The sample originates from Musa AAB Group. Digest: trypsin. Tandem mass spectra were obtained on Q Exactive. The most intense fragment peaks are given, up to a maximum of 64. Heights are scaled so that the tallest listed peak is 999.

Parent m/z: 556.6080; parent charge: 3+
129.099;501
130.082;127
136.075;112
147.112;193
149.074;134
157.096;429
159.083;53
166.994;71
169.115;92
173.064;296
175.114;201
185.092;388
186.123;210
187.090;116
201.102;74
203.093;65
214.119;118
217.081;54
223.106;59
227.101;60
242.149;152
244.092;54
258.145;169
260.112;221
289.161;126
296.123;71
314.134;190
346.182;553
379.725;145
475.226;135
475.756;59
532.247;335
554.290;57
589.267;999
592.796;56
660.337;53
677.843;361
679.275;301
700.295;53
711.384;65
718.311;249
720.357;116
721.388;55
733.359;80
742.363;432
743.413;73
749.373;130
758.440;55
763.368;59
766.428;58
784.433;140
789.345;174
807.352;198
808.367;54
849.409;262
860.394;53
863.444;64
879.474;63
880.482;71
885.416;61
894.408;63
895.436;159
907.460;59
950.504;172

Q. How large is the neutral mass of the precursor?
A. 1666.802 Da, found by subtracting 1.00728 from the m/z and multiplying the difference by 3.

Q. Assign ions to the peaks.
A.
| m/z | ion |
|---|---|
| 289.161 | y3 +GGR |
| 346.182 | y4 +G |
| 475.226 | y5 +E |
| 532.247 | y6 +G |
| 589.267 | y7 +G |
| 718.311 | y8 +E |
| 789.345 | y9 +A |
| 860.394 | y10 +A |
| 592.796 | y13 2+ +RAP |
| 677.843 | y15 2+ +GL |
| 742.363 | y16 2+ +E |
| 185.092 | b2 +SP |
| 314.134 | b3 +E |
| 711.384 | b7 |
| 879.474 | b9 +PA |
| 950.504 | b10 +A |
| 475.756 | b10 2+ |
| 700.295 | y8-H2O |
| 733.359 | y16-H2O 2+ |
| 296.123 | b3-H2O |
| 157.096 | a2 |
| 227.101 | int PE |
| 244.092 | int EGG |
| 880.482 | b9 13C |

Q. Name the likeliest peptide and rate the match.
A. SPEGLRAPAAEGGEGGGR 0.99